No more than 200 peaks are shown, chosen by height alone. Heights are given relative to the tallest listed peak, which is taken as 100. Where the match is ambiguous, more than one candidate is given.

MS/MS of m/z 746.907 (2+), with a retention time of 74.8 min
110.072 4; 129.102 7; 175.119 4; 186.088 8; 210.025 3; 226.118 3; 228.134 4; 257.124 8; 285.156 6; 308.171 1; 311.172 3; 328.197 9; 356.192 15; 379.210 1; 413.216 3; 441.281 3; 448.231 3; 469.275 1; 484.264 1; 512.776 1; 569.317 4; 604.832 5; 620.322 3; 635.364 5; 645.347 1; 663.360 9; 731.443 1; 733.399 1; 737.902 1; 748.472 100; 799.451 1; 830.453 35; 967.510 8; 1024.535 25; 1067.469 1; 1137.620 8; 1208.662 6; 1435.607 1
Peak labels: 110.072 H immonium; 175.119 y1; 186.088 b3; 228.134 GAV internal; 285.156 b4; 308.171 IGH internal; 328.197 y3-NH3; 356.192 b5; 379.210 AIGH internal; 441.281 a6; 469.275 b6; 484.264 y9(2+); 512.776 y10(2+); 569.317 y11(2+); 604.832 y12(2+); 620.322 y6; 635.364 a8; 645.347 b8-H2O; 663.360 b8; 733.399 y7; 737.902 prec-H2O(2+); 830.453 y8; 967.510 y9; 1024.535 y10; 1137.620 y11; 1208.662 y12
Candidates:
1) GGAVAIGHPLGMSGLR - firm, 99%
Modifications: none
Elemental formula: C64H109N21O18S
Calculated monoisotopic mass: 1491.7980 Da
Matched intensity: 56%
Bond coverage: 9 of 15
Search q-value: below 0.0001
Observed mass: 1491.799 Da
Residues whose order the peaks leave open: G1-A3, G11-L15

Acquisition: Sample organism: Caenorhabditis elegans. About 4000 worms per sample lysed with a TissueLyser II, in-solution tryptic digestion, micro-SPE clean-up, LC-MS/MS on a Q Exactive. Conditions of this sample: material: whole worms; extract: tryptic digest of worm lysate. The proteins underwent trypsin digestion. The instrument in this experiment was Q Exactive.